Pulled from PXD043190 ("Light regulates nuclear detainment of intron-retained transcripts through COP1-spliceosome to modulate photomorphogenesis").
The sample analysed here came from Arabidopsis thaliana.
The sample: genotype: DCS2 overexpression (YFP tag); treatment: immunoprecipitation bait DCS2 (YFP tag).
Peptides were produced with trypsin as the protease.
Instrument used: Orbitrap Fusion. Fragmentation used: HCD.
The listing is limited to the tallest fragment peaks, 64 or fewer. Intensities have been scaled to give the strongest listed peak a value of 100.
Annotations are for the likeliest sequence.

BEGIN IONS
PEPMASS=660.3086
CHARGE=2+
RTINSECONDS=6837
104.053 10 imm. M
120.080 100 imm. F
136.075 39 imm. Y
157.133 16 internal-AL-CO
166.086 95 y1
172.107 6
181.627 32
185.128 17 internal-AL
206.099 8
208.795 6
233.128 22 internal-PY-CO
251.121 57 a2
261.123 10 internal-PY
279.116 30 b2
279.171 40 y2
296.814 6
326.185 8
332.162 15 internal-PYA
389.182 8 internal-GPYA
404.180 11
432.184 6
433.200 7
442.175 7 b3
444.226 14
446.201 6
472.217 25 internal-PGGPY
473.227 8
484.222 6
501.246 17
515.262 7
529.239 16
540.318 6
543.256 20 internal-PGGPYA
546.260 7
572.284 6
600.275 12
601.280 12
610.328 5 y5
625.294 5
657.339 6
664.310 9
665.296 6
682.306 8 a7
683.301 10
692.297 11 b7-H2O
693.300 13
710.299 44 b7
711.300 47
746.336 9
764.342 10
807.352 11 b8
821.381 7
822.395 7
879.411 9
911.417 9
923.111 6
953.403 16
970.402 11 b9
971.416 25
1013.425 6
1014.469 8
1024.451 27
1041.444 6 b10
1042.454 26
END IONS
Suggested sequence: MFYGPGGPYALF - 99%
Matched intensity: 57% | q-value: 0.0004 | Cleavage: one end was not made by the enzyme